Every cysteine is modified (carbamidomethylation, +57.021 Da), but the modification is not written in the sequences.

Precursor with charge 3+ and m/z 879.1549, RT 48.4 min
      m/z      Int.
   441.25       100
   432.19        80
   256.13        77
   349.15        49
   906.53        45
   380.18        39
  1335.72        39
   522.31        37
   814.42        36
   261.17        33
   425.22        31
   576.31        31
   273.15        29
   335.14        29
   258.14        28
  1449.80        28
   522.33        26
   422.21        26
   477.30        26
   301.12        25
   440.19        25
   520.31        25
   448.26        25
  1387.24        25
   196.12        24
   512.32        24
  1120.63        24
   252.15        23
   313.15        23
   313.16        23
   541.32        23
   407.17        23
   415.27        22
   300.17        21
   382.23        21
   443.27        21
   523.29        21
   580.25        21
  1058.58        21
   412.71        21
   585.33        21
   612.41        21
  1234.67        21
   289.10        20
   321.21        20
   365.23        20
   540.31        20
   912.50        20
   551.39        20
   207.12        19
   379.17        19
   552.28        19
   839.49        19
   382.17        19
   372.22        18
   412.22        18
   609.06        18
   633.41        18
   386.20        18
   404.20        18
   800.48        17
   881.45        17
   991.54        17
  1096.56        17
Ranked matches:
1) AYNTVVPASGKVLTGGVDANALHRPK [0.60]
Peak labels: 432.19 -> b4-H2O | 349.15 -> b3 | 906.53 -> y8 | 1335.72 -> y13 | 1120.63 -> y10 | 1234.67 -> y12 | 207.12 -> a2

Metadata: Enzyme used for proteolysis: trypsin.